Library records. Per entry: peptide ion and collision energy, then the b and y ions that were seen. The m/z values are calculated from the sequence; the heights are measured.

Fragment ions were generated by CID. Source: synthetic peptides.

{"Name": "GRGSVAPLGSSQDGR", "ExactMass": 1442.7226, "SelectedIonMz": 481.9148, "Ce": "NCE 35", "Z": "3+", "productMz": [175.119, 232.140, 281.633, 313.174, 325.149, 347.167, 353.659, 369.716, 398.227, 410.201, 441.743, 457.252, 458.728, 475.226, 485.259, 494.246, 528.289, 543.781, 549.289, 562.258, 606.802, 615.807, 635.313, 649.290, 706.311, 738.426, 795.447, 819.396], "y": [21, 83, 42, 729, 125, 292, 208, 1000, 521, 21, 438, 125, 646, 625, 21, 42, 875, 21, 312, 250, 62, 42, 167, 292, 604, 250, 62, 42], "annotation": ["y1", "y2", "y5++", "b7++", "y6++", "y3", "y7++", "b8++", "b9++", "y8++", "b10++", "b5", "y9++", "y4", "b11++", "y10++", "b6", "y11++", "b12++", "y5", "b13++", "y13++", "b14++", "y6", "y7", "b8", "b9", "y8"]}

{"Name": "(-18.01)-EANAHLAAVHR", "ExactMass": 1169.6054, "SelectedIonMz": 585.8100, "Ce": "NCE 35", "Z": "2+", "productMz": [175.119, 297.119, 312.178, 368.156, 402.235, 411.246, 437.754, 482.283, 494.775, 498.754, 505.215, 553.320, 618.299, 666.405, 689.337, 760.374, 803.464, 859.442, 996.501], "y": [60, 130, 160, 40, 250, 190, 60, 370, 40, 10, 660, 1000, 380, 760, 280, 220, 230, 190, 150], "annotation": ["y1", "b3", "y2", "b4", "y7++", "y3", "y8++", "y4", "y9++", "b10++", "b5", "y5", "b6", "y6", "b7", "b8", "y7", "b9", "b10"]}

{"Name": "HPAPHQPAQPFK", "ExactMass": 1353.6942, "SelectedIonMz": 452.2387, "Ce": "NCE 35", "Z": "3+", "productMz": [147.113, 235.119, 270.638, 306.156, 334.667, 344.195, 383.193, 391.234, 403.209, 408.224, 418.712, 476.754, 482.741, 519.293, 525.280, 531.267, 540.268, 560.799, 590.330, 604.802, 609.325, 668.326, 687.382, 815.441], "y": [20, 80, 140, 40, 710, 270, 10, 150, 60, 80, 30, 30, 130, 20, 190, 110, 320, 50, 110, 90, 1000, 60, 950, 20], "annotation": ["y1", "b2", "b5++", "b3", "b6++", "y6++", "b7++", "y3", "b4", "y7++", "b8++", "y8++", "b9++", "y4", "y9++", "b10++", "b5", "y10++", "y5", "b11++", "y11++", "b6", "y6", "y7"]}

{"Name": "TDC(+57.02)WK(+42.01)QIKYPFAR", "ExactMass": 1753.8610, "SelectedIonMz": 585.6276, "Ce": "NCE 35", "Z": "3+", "productMz": [217.082, 245.642, 246.156, 327.174, 377.113, 391.221, 393.224, 447.763, 487.724, 490.277, 511.793, 551.771, 563.192, 596.846, 633.303, 653.341, 681.829, 689.885, 733.297, 755.363, 769.900, 781.436, 827.414, 861.356, 894.520, 974.440], "y": [60, 20, 200, 10, 40, 60, 10, 20, 40, 170, 120, 80, 30, 200, 40, 120, 10, 340, 30, 20, 1000, 20, 120, 20, 10, 70], "annotation": ["b2", "y4++", "y2", "y5++", "b3", "y6++", "y3", "y7++", "b7++", "y4", "y8++", "b8++", "b4", "y9++", "b9++", "y5", "b10++", "y10++", "b5", "b11++", "y11++", "y6", "y12++", "b6", "y7", "b7"]}

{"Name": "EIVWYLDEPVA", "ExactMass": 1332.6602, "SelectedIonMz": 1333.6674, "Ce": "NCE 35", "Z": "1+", "productMz": [643.330, 691.345, 804.429, 806.393, 919.456, 992.472, 1048.499, 1091.541, 1145.551, 1244.620], "y": [20, 70, 110, 100, 110, 60, 1000, 20, 40, 250], "annotation": ["y6", "b5", "b6", "y7", "b7", "y8", "b8", "y9", "b9", "b10"]}

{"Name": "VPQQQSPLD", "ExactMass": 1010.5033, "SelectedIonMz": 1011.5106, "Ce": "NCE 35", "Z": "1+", "productMz": [325.187, 344.182, 431.214, 453.246, 559.272, 581.304, 668.336, 687.331, 765.389, 815.389, 878.473, 912.442], "y": [10, 90, 30, 140, 40, 380, 1000, 60, 50, 140, 740, 320], "annotation": ["b3", "y3", "y4", "b4", "y5", "b5", "b6", "y6", "b7", "y7", "b8", "y8"]}

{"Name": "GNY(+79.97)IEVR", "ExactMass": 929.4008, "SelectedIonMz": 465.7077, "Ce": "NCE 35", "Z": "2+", "productMz": [172.072, 175.119, 258.661, 274.187, 380.175, 403.230, 415.101, 437.197, 516.314, 528.185, 657.228, 756.296, 759.344], "y": [140, 340, 20, 800, 110, 1000, 820, 320, 830, 250, 310, 240, 770], "annotation": ["b2", "y1", "y4++", "y2", "y5++", "y3", "b3", "y6++", "y4", "b4", "b5", "b6", "y5"]}

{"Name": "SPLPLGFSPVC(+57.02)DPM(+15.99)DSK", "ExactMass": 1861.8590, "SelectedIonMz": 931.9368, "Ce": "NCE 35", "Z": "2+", "productMz": [298.176, 349.172, 484.197, 508.313, 565.334, 576.239, 593.260, 678.284, 708.287, 712.403, 783.352, 799.435, 839.894, 868.318, 888.421, 967.386, 995.556, 1064.439, 1151.471, 1155.587, 1270.614, 1298.539, 1355.561, 1468.645, 1565.697, 1629.729, 1678.781], "y": [20, 10, 20, 30, 20, 10, 420, 10, 50, 90, 1000, 90, 290, 90, 20, 20, 50, 390, 320, 40, 320, 90, 190, 30, 150, 70, 10], "annotation": ["b3", "y3", "y8++", "b5", "b6", "y10++", "y5", "y12++", "y6", "b7", "y14++", "b8", "y15++", "y7", "y16++", "y8", "b10", "y9", "y10", "b11", "b12", "y11", "y12", "y13", "y14", "b15", "y15"]}

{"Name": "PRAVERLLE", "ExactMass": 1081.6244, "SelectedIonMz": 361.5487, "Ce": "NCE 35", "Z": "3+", "productMz": [148.060, 212.637, 261.145, 277.158, 355.209, 411.751, 468.293, 530.330, 659.372], "y": [120, 20, 20, 20, 220, 170, 1000, 10, 20], "annotation": ["y1", "b4++", "y2", "b5++", "b6++", "b7++", "b8++", "y4", "y5"]}